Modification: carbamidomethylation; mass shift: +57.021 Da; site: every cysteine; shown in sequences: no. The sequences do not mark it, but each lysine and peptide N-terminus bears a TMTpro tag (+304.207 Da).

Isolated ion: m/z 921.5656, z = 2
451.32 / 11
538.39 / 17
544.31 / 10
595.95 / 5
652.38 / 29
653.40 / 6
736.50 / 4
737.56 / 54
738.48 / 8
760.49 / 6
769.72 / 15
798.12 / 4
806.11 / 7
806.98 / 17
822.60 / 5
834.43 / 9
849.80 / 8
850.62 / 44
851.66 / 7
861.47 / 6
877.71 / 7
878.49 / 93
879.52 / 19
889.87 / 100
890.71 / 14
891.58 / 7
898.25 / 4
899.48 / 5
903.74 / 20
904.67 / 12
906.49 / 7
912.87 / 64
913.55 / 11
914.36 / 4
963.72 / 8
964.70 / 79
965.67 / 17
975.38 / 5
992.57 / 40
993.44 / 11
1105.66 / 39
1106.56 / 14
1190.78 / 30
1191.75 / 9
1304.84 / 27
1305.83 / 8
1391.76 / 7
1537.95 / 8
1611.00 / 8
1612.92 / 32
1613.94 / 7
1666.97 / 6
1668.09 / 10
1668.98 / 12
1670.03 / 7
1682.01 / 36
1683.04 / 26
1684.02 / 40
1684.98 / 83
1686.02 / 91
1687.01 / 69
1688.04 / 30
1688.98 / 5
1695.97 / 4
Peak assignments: 451.32 = y1, 538.39 = y2, 652.38 = y3, 878.49 = y5, 992.57 = y6, 1105.66 = y7, 737.56 = b1, 850.62 = b2, 964.70 = b3, 1190.78 = b5, 595.95 = b5^2, 1304.84 = b6, 1391.76 = b7, 861.47 = y5-NH3, 544.31 = y7-H2O^2, 822.60 = a2, 912.87 = p-H2O^2, 913.55 = p-NH3^2, 653.40 = y3 13C, 738.48 = b1 13C, 851.66 = b2 13C, 879.52 = y5 13C, 965.67 = b3 13C, 993.44 = y6 13C, 1106.56 = y7 13C, 1191.75 = b5 13C, 1305.83 = b6 13C
Sequences that fit:
  KINPENSK	99%
Theoretical neutral mass: 1841.1192 Da; Mass error: -1.4 ppm; Share of listed intensity explained: 48%; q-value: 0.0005; Source protein: Nuclear migration protein nudC (NUDC, Q9Y266); Position in protein: 268-275; Protein's organism: Homo sapiens; Precursor neutral mass: 1841.117 Da; Order taken from the database: P4-E5

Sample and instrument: The sample was obtained from Homo sapiens. Experimental condition: strain: HEK293A; material: cells; extract: streptavidin pulldown of biotinylated proteins; multiplexed conditions: Galphaq(Q209L)-TurboID, Galphaq(wild type)-TurboID, TurboID-CaaX control. Enzymatic digestion was performed using trypsin. Setup: Orbitrap Fusion, CID. Fragment tolerance: 0.5 m/z.